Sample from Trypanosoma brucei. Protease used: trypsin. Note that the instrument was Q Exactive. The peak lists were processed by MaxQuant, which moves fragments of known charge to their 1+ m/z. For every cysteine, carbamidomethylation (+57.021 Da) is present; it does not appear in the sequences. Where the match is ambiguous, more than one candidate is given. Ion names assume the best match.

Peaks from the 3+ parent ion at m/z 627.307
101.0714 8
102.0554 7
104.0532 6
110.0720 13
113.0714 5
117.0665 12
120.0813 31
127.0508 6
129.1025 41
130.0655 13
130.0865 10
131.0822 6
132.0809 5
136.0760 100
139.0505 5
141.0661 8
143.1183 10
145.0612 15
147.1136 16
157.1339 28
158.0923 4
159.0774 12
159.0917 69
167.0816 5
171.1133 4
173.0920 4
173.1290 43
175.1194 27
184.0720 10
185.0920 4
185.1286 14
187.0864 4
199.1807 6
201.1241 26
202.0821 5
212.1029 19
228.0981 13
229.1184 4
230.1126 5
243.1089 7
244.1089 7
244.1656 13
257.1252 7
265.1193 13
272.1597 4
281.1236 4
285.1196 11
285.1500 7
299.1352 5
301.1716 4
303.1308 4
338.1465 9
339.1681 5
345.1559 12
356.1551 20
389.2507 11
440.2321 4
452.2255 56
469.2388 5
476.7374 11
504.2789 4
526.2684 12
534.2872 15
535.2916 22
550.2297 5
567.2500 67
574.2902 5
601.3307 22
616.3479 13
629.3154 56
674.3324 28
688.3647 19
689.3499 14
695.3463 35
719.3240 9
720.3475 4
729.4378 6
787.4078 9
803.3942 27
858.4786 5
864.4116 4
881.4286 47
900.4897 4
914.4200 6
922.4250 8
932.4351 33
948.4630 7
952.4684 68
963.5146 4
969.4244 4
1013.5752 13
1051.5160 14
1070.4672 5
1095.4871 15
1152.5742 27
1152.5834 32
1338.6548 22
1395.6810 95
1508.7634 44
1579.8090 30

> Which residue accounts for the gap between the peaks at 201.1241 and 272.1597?
The match is alanine (A): gap 71.0356, residue mass 71.0371.

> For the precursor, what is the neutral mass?
1878.899 Da; that is (m/z − 1.00728) times 3.

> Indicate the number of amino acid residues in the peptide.
Length: 18 residues.

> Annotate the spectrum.
y1+ at 175.1194 | y3+ at 389.2507 | y4+ at 504.2789 | y5+ at 601.3307 | y5++ at 301.1716 | y6+ at 688.3647 | y7+ at 803.3942 | y8+ at 932.4351 | y9+ at 1095.4871 | b2+ at 201.1241 | b3+ at 272.1597 | y1-NH3+ at 158.0923 | y8-H2O+ at 914.4200 | a2+ at 173.1290 | a3+ at 244.1656 | internal-ASA-H2O at 212.1029 | internal-ASA at 230.1126 | internal-AGN at 243.1089 | immonium E at 102.0554 | immonium Y at 136.0760

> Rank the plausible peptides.
SLASAAGNLYEDSPDLTR
Confidence in the match: secure